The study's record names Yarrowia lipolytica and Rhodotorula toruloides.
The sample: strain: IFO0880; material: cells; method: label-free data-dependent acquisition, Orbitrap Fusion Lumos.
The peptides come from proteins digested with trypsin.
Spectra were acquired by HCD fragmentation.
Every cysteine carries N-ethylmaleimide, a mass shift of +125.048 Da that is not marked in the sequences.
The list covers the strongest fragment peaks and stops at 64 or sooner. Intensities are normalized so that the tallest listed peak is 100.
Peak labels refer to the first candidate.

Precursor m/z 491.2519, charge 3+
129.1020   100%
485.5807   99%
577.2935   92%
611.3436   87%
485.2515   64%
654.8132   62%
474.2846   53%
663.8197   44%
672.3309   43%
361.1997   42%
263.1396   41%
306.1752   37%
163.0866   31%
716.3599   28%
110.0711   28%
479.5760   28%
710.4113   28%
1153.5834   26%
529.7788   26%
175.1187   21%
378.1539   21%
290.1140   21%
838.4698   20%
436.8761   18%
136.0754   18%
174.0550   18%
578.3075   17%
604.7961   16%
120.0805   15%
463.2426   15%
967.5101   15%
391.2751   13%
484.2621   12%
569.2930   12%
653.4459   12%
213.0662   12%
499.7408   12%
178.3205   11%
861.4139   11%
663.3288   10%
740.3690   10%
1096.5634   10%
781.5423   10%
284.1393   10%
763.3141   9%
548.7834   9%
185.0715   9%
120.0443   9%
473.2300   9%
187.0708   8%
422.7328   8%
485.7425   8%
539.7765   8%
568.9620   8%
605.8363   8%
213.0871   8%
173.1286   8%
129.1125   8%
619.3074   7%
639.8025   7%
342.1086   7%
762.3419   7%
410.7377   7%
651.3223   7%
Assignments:
  175.1187 y1
  361.1997 y2
  474.2846 y3
  611.3436 y4
  306.1752 y4++
  710.4113 y5
  838.4698 y6
  967.5101 y7
  484.2621 y7++
  1096.5634 y8
  548.7834 y8++
  1153.5834 y9
  577.2935 y9++
  672.3309 y10++
  762.3419 b6
  861.4139 b7
  499.7408 b8++
  539.7765 y8-H2O++
  663.3288 y10-H2O++
  663.8197 y10-NH3++
  485.2515 p-H2O+++
  485.5807 p-NH3+++
  187.0708 GE internal
  110.0711 imm H
  129.1125 imm R
Top candidate: KW[+3.9949]GEEQVHIWR (90%)
Mods: oxidation to kynurenine on W2; Calculated mass: 1470.7368 Da; Error: -2.0 ppm; Matched intensity: 54%; Backbone bonds with an ion: 10 of 10